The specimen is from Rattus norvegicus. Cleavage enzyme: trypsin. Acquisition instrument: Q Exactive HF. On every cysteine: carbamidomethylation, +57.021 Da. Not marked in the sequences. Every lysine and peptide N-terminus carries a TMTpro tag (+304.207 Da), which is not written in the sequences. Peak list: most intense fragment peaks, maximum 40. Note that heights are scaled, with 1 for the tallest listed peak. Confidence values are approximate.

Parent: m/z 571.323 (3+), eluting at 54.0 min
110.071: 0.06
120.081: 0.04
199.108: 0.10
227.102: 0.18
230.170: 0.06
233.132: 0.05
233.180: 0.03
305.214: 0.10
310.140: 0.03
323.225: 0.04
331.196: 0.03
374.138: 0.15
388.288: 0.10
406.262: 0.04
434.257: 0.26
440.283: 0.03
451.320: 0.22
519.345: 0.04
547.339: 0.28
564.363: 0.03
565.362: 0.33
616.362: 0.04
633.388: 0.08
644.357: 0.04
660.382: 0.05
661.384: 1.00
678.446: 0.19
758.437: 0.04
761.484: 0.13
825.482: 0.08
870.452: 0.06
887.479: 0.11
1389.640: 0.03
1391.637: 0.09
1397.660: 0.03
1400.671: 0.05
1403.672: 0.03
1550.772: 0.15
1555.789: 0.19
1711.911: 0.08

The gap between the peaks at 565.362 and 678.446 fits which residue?
Gap of 113.084 observed, consistent with residue mass 113.084 for leucine or isoleucine (L/I).

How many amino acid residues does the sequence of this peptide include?
Residue count: 9.

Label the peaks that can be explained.
199.108 internal PE-CO
227.102 internal PE
305.214 cleaved tag
374.138 internal PEM[Oxidation]
406.262 a1+
434.257 b1+
451.320 y1+
519.345 a2+
547.339 b2+
565.362 y2+
633.388 a3+
644.357 b3-NH3+
661.384 b3+
678.446 y3+
758.437 b4+
761.484 y4-CH4SO+
825.482 y4+
870.452 b5-NH3+
887.479 b5+

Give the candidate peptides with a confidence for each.
#1 EINPEM[Oxidation]LNK | confident, 99%